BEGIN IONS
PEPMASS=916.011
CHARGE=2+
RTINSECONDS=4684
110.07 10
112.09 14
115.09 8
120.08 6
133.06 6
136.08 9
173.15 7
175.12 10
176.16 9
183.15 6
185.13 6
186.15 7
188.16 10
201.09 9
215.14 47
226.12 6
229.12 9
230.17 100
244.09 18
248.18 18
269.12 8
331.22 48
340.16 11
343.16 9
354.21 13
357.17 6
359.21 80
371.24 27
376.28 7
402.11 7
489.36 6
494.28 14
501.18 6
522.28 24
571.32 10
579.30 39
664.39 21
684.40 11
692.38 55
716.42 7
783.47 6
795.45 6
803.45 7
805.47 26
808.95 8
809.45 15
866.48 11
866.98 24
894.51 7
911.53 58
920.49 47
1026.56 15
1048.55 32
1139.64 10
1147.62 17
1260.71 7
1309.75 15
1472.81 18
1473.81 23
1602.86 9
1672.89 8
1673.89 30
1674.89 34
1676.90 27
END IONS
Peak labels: y2 215.14; y3 371.24; y5 571.32; y6 684.40; y7 783.47; y8 911.53; y9 1026.56; y10 1139.64; y12 1309.75; y13 1472.81; b1 359.21; b2 522.28; b3 579.30; b4 692.38; b5 805.47; b6 920.49; b7 1048.55; b8 1147.62; b9 1260.71; b12 2+ 808.95; y3-NH3 354.21; y8-NH3 894.51; a1 331.22; a2 494.28; a4 664.39; internal-IA 185.13; internal-AE 201.09; internal-ID 229.12; internal-DQ 244.09; internal-DQV 343.16; internal-IDQ 357.17; imm. R-NH3 112.09; imm. Y 136.08; cleaved tag 230.17; b12 2+ 13C 809.45; y13 13C 1473.81
Top candidate: (tmt)-EYGLIDQVIAERPV - 99%
Modifications: a TMT 6/10/11-plex tag on the N-terminus | Chemical formula: C80[13C]4H136N19[15N]O25 | Theoretical neutral mass: 1830.0090 Da | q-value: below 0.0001 | From protein: ATP-dependent Clp protease proteolytic subunit 3 (clpP3, Q9L4P3) | Protein positions: 186-199 | Taxon: Synechococcus elongatus | Neutral mass: 1830.007 Da

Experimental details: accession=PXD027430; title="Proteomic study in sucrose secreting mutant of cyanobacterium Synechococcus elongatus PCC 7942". Species sampled: Synechococcus elongatus PCC 7942 = FACHB-805. Sample conditions: strain: PCC 7942. Digested with trypsin. Spectrometer: Q Exactive HF.